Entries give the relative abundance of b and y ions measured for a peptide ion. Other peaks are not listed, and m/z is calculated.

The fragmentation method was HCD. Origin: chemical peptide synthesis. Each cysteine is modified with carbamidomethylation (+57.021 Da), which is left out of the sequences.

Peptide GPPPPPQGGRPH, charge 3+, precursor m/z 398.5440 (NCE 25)
1) 155.081, int 247 b2
2) 252.134, int 39 b3
3) 253.130, int 11 y2
4) 262.140, int 5 y5²⁺
5) 326.170, int 8 y6²⁺
6) 349.187, int 29 b4
7) 374.696, int 101 y7²⁺
8) 423.222, int 525 y8²⁺
9) 446.240, int 27 b5
10) 466.252, int 7 y4
11) 471.749, int 529 y9²⁺
12) 520.275, int 1000 y10²⁺
13) 523.274, int 85 y5
14) 543.293, int 9 b6
15) 651.332, int 26 y6
16) 748.385, int 86 y7
17) 845.438, int 133 y8
18) 942.490, int 14 y9

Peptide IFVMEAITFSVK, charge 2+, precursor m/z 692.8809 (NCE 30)
1) 147.113, int 68 y1
2) 246.181, int 15 y2
3) 261.160, int 1000 b2
4) 333.213, int 111 y3
5) 347.710, int 9 y6²⁺
6) 360.228, int 220 b3
7) 480.282, int 96 y4
8) 581.329, int 256 y5
9) 636.339, int 80 y11²⁺
10) 691.348, int 19 b6
11) 694.413, int 163 y6
12) 765.451, int 300 y7
13) 894.493, int 506 y8
14) 1025.534, int 765 y9
15) 1124.602, int 731 y10
16) 1271.670, int 125 y11

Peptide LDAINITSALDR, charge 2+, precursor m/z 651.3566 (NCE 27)
1) 175.119, int 52 y1
2) 229.118, int 224 b2
3) 290.146, int 33 y2
4) 300.155, int 571 b3
5) 403.230, int 32 y3
6) 413.239, int 88 b4
7) 445.241, int 8 y8²⁺
8) 474.267, int 57 y4
9) 501.783, int 16 y9²⁺
10) 527.282, int 134 b5
11) 537.301, int 13 y10²⁺
12) 561.299, int 196 y5
13) 640.366, int 74 b6
14) 662.347, int 838 y6
15) 741.414, int 17 b7
16) 775.431, int 302 y7
17) 828.446, int 3 b8
18) 889.474, int 1000 y8
19) 899.483, int 5 b9
20) 1002.558, int 156 y9
21) 1012.567, int 3 b10
22) 1073.595, int 119 y10
23) 1188.622, int 60 y11

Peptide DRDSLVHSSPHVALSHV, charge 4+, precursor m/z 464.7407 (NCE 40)
1) 118.086, int 233 y1
2) 255.145, int 920 y2
3) 272.135, int 88 b2
4) 342.177, int 467 y3
5) 381.716, int 131 y7²⁺
6) 387.162, int 240 b3
7) 390.872, int 39 y11³⁺
8) 411.199, int 349 b11³⁺
9) 412.206, int 481 b7²⁺
10) 430.243, int 87 y8²⁺
11) 455.261, int 182 y4
12) 455.723, int 231 b8²⁺
13) 467.901, int 111 b13³⁺
14) 474.194, int 603 b4
15) 499.239, int 453 b9²⁺
16) 526.298, int 607 y5
17) 547.765, int 197 b10²⁺
18) 587.278, int 838 b5
19) 616.294, int 639 b11²⁺
20) 625.367, int 183 y6
21) 665.829, int 51 b12²⁺
22) 686.347, int 1000 b6
23) 701.347, int 61 b13²⁺
24) 762.426, int 54 y7
25) 823.406, int 192 b7
26) 859.478, int 49 y8
27) 910.438, int 61 b8
28) 997.470, int 130 b9

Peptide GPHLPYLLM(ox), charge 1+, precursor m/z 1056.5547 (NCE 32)
1) 155.081, int 8 b2
2) 166.053, int 147 y1
3) 279.137, int 234 y2
4) 292.140, int 1000 b3
5) 392.221, int 138 y3
6) 405.224, int 693 b4
7) 502.277, int 55 b5
8) 555.285, int 34 y4
9) 652.337, int 640 y5
10) 665.341, int 183 b6
11) 765.422, int 84 y6
12) 778.425, int 275 b7
13) 891.509, int 167 b8
14) 902.480, int 47 y7
15) 999.533, int 12 y8

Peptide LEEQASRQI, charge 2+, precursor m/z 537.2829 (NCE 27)
1) 132.102, int 31 y1
2) 243.134, int 727 b2
3) 260.160, int 40 y2
4) 351.698, int 26 y6²⁺
5) 372.177, int 132 b3
6) 407.706, int 76 b7²⁺
7) 416.262, int 52 y3
8) 471.736, int 92 b8²⁺
9) 480.741, int 32 y8²⁺
10) 500.235, int 57 b4
11) 503.294, int 383 y4
12) 571.272, int 47 b5
13) 574.331, int 548 y5
14) 658.304, int 10 b6
15) 702.389, int 417 y6
16) 814.405, int 213 b7
17) 831.432, int 1000 y7
18) 942.464, int 100 b8
19) 960.474, int 242 y8

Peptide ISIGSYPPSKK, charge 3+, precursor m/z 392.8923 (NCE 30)
1) 147.113, int 199 y1
2) 201.123, int 289 b2
3) 230.150, int 17 y4²⁺
4) 275.208, int 61 y2
5) 278.676, int 168 y5²⁺
6) 360.208, int 43 y6²⁺
7) 362.240, int 81 y3
8) 432.235, int 77 y8²⁺
9) 459.293, int 498 y4
10) 488.777, int 25 y9²⁺
11) 532.293, int 26 y10²⁺
12) 556.345, int 1000 y5
13) 719.409, int 101 y6
14) 806.441, int 86 y7
15) 863.462, int 596 y8

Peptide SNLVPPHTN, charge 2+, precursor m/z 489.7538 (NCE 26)
1) 133.061, int 10 y1
2) 202.082, int 342 b2
3) 283.140, int 29 y5²⁺
4) 315.166, int 535 b3
5) 371.167, int 55 y3
6) 414.235, int 87 b4
7) 468.220, int 27 y4
8) 565.273, int 1000 y5
9) 664.341, int 162 y6
10) 777.425, int 34 y7

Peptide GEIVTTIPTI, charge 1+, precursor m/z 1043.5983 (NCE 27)
1) 187.071, int 42 b2
2) 233.150, int 32 y2
3) 300.155, int 567 b3
4) 330.202, int 1000 y3
5) 399.224, int 687 b4
6) 443.286, int 278 y4
7) 500.271, int 321 b5
8) 601.319, int 851 b6
9) 645.382, int 33 y6
10) 714.403, int 520 b7

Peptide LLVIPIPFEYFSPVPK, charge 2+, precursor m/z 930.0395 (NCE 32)
1) 147.113, int 10 y1
2) 227.175, int 1000 b2
3) 244.166, int 194 y2
4) 326.244, int 580 b3
5) 343.234, int 6 y3
6) 439.328, int 30 b4
7) 440.287, int 100 y4
8) 527.319, int 85 y5
9) 536.381, int 31 b5
10) 605.811, int 72 y10²⁺
11) 662.353, int 6 y11²⁺
12) 674.387, int 56 y6
13) 837.451, int 62 y7
14) 966.493, int 53 y8
15) 1113.562, int 32 y9
16) 1210.614, int 336 y10
17) 1323.698, int 22 y11
18) 1420.751, int 395 y12
19) 1533.835, int 33 y13
20) 1632.904, int 7 y14

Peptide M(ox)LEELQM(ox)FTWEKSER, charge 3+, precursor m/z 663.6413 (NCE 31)
1) 175.119, int 291 y1
2) 261.127, int 676 b2
3) 304.162, int 34 y2
4) 390.169, int 366 b3
5) 391.194, int 211 y3
6) 417.709, int 103 y6²⁺
7) 468.233, int 128 y7²⁺
8) 519.212, int 94 b4
9) 519.289, int 336 y4
10) 541.767, int 173 y8²⁺
11) 615.285, int 377 y9²⁺
12) 632.296, int 44 b5
13) 648.331, int 381 y5
14) 679.314, int 329 y10²⁺
15) 735.856, int 438 y11²⁺
16) 760.355, int 56 b6
17) 800.377, int 518 y12²⁺
18) 834.410, int 491 y6
19) 864.898, int 1000 y13²⁺
20) 921.441, int 158 y14²⁺
21) 935.458, int 457 y7
22) 1082.526, int 369 y8
23) 1229.562, int 121 y9